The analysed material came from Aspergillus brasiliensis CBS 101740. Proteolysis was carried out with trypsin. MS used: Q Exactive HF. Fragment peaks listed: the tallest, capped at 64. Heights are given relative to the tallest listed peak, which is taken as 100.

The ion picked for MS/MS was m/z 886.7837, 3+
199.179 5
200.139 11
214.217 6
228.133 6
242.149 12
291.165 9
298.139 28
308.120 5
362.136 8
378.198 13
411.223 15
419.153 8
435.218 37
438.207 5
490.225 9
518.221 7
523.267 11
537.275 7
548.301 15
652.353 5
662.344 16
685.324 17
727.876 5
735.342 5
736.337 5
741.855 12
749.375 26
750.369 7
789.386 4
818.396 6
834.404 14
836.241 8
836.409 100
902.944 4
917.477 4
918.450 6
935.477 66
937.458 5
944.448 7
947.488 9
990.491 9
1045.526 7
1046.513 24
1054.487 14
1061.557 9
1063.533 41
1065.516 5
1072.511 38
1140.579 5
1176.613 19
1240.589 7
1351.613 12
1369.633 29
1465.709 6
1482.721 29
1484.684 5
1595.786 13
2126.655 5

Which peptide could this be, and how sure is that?
* ESYGVVTAHGAPAELLQVSSNIGSGSK	firm

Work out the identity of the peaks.
y3 (291.165), y4 (378.198), y5 (435.218), y6 (548.301), y7 (662.344), y8 (749.375), y9 (836.409), y10 (935.477), y11 (1063.533), y12 (1176.613), b7 (736.337), b9 (944.448), b11 (1072.511), b13 (1240.589), b14 (1369.633), b14^2+ (685.324), b15 (1482.721), b15^2+ (741.855), b16 (1595.786), y9-18 (818.396), y10-18 (917.477), y10-17 (918.450), y11-18 (1045.526), y11-17 (1046.513), y11-18^2+ (523.267), b3-18 (362.136), b4-18 (419.153), b5-18 (518.221), b8-18 (789.386), b11-18 (1054.487), b14-18 (1351.613), b20-17^2+ (990.491), internal-QV-28 (200.139), internal-QV (228.133), internal-LQ (242.149), internal-PAE (298.139), internal-PAEL (411.223)

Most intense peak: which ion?
m/z: 836.409 | Ion: y9 | Description: the last 9 residues (SSNIGSGSK), charge 1+

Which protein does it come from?
Catalase (ASPBRDRAFT_35995, A0A1L9UYS1), residues 668 to 694.

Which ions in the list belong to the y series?
y3, y4, y5, y6, y7, y8, y9, y10, y11 and y12.

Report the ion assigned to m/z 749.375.
That's y8 at m/z 749.375, in other words the last 8 residues (SNIGSGSK), charge 1+.